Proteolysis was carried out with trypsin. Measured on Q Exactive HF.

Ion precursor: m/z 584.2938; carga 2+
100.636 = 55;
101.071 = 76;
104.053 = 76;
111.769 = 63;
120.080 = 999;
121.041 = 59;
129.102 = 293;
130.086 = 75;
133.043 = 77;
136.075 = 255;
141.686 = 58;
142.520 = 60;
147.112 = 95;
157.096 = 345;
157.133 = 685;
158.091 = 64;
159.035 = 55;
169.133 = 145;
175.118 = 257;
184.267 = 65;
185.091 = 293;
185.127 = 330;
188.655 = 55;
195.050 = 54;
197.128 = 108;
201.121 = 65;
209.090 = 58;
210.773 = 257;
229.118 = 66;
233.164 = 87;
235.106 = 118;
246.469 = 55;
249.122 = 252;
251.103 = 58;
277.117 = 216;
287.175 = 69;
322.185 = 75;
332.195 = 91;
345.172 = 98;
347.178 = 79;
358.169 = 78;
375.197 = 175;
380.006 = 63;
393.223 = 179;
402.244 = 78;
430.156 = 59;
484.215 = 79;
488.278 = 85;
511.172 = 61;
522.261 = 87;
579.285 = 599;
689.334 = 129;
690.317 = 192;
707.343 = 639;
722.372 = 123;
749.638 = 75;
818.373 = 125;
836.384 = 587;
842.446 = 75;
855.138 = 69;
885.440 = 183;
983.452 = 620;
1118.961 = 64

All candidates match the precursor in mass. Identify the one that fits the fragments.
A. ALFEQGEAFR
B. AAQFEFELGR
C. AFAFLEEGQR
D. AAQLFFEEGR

A = ALFEQGEAFR.

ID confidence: near certain
Fragment matches: 120.080 is imm. F, 157.133 is a2, 707.343 is y6, 983.452 is y8, 579.285 is y5, 836.384 is y7, 185.127 is b2, 175.118 is y1, 249.122 is internal-FE-28, 277.117 is internal-FE, 690.317 is y6-17, 393.223 is y3, 689.334 is y6-18, 818.373 is y7-18, 345.172 is y6-18^2, 332.195 is b3, 522.261 is y4, 101.071 is imm. Q, 322.185 is y2, 158.091 is y1-17